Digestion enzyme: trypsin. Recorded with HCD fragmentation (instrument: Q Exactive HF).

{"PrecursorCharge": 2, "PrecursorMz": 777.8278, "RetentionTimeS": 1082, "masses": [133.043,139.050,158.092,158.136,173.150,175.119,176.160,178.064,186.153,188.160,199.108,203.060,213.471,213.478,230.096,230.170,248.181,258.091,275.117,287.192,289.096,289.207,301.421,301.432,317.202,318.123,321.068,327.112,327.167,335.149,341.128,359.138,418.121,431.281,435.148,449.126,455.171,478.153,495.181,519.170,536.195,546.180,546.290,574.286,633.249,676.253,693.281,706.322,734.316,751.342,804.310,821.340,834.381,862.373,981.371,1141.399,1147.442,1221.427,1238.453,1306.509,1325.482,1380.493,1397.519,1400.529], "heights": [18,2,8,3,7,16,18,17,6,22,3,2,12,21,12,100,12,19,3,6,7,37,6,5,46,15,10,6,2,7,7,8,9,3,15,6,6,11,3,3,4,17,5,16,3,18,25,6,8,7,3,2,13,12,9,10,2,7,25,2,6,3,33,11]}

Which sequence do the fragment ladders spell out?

Precursor (2+) at m/z 777.8278: neutral mass 1553.641 Da.

y-ion ladder, read starting at the C-terminus, from H2O plus a proton (19.018):
y1 175.119: +156.101 = R
y2 335.149: +160.030 = C(+57.02)
y3 495.181: +160.032 = C(+57.02)
y5 693.281: +198.100 = possibly P + T (order not shown)
y6 821.340: +128.059 = Q
y7 981.371: +160.031 = C(+57.02)
y8 1141.399: +160.028 = C(+57.02)
y9 1238.453: +97.054 = P
Delta mass, final y ion to intact peptide (MH+): 316.20 = S with the terminal +229.16

With a proton (1.007) as the starting point, the b ladder from the N-terminus reads:
b1 317.202: +316.195 = S with the terminal +229.16
b3 574.286: +257.084 = possibly C(+57.02) + P, or E + Q (order not shown)
b4 734.316: +160.030 = C(+57.02)
b5 862.373: +128.057 = Q

Result: (tmt)-SPC(cam)C(cam)Q[198.100]C(cam)C(cam)R, incomplete where a mass is shown.

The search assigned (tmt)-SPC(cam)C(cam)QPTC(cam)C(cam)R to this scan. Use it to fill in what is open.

- PT: calculated 198.100, observed 198.100
Its calculated mass is 1553.641 Da, and the precursor gives 1553.641.

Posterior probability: 0.99
Fragment ions: 133.043 is immonium C(cam); 158.092 is y1-NH3; 175.119 is y1; 230.170 is intact tag; 289.207 is a1; 317.202 is b1; 318.123 is y2-NH3; 327.167 is int QPT; 335.149 is y2; 341.128 is int PTC(cam)-H2O; 359.138 is int PTC(cam); 418.121 is int PC(cam)C(cam); 449.126 is int C(cam)C(cam)Q; 478.153 is y3-NH3; 495.181 is y3; 519.170 is int PTC(cam)C(cam); 546.180 is int PC(cam)C(cam)Q; 546.290 is a3; 574.286 is b3; 676.253 is y5-NH3; 693.281 is y5; 706.322 is a4; 734.316 is b4; 804.310 is y6-NH3; 821.340 is y6; 834.381 is a5; 862.373 is b5; 981.371 is y7; 1141.399 is y8; 1221.427 is y9-NH3; 1238.453 is y9